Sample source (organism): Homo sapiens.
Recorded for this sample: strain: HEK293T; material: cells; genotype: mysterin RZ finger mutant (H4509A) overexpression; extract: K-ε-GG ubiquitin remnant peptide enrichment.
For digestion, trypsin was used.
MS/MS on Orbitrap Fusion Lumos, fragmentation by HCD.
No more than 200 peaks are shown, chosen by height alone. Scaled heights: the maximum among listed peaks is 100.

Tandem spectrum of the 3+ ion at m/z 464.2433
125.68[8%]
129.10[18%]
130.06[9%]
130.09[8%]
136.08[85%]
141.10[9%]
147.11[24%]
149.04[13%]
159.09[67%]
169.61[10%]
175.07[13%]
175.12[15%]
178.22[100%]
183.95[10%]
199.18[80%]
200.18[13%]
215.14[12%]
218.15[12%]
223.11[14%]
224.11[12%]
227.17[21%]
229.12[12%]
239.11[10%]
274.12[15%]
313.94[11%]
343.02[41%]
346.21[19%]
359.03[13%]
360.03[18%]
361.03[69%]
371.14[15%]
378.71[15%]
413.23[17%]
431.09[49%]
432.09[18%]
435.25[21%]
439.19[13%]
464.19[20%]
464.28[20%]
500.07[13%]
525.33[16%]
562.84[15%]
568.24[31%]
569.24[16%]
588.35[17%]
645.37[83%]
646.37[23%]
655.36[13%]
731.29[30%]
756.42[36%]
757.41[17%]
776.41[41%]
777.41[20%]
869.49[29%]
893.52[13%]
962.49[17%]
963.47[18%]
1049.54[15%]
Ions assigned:
147.11: y1 +K
218.15: y2 +A
346.21: y4 +GA
588.35: y5 +K[GG]
645.37: y6 +G
776.41: y7 +M
962.49: y8 +W
227.17: b2 +LI
129.10: y1-H2O
130.09: y1-NH3
199.18: a2
159.09: immonium W
200.18: a2 iso1
646.37: y6 iso1
777.41: y7 iso1
Possible peptides:
- LIDSWMGK[GG]GAAK, 0.99
Modifications: a diglycine remnant of ubiquitin on K8
Chemical formula: C61H99N17O18S
Intensity explained: 33%
Species: Homo sapiens